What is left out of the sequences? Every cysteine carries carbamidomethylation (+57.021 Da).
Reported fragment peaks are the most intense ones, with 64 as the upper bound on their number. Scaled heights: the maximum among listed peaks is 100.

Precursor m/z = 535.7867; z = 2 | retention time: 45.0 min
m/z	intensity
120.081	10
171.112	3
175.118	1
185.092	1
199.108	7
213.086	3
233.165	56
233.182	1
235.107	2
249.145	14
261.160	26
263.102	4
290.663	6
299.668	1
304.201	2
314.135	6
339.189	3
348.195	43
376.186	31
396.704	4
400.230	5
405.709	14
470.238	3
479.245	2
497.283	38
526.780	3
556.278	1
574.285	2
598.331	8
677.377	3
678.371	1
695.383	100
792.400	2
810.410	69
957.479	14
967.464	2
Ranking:
* IFDPTPPGAR (prob. 0.99)
Modifications: none
Error: +3.0 ppm
Bonds covered: 7 of 9
Source protein: Pre-mRNA-splicing factor ATP-dependent RNA helicase-like protein cdc28 (cdc28, Q10752)
Stretches of unproven order: P7-A9
Peak annotations: 120.08: Imm-F | 171.11: internal-PT-CO | 175.12: y1 | 185.09: internal-DP-CO | 199.11: internal-PT | 213.09: internal-DP | 233.17: a2 | 235.11: internal-FD-CO | 249.15: y5++ | 261.16: b2 | 263.10: internal-FD | 290.66: y6-H2O++ | 299.67: y6++ | 314.14: internal-DPT | 339.19: y7-H2O++ | 348.20: y7++ | 376.19: b3 | 396.70: y8-H2O++ | 400.23: y4 | 405.71: y8++ | 470.24: y9-H2O++ | 479.25: y9++ | 497.28: y5 | 526.78: precursor-H2O++ | 556.28: b5-H2O | 574.29: b5 | 598.33: y6 | 677.38: y7-H2O | 695.38: y7 | 792.40: y8-H2O | 810.41: y8 | 957.48: y9

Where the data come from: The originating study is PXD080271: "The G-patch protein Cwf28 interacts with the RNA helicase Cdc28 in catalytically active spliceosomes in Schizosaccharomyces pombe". Material from Schizosaccharomyces pombe was analysed. Sample conditions: strain: h- cwf28-TAP::KanMX4; genotype: Cwf28 C-terminally TAP-tagged; material: tandem affinity purification eluate from cells; treatment: bait: Cwf28-TAP; medium: YE + 5S, 32 °C; extract: tandem affinity purification, tryptic digest. The protein sample was treated with trypsin for digestion. The instrument was LTQ Orbitrap Elite, and the fragmentation method was HCD.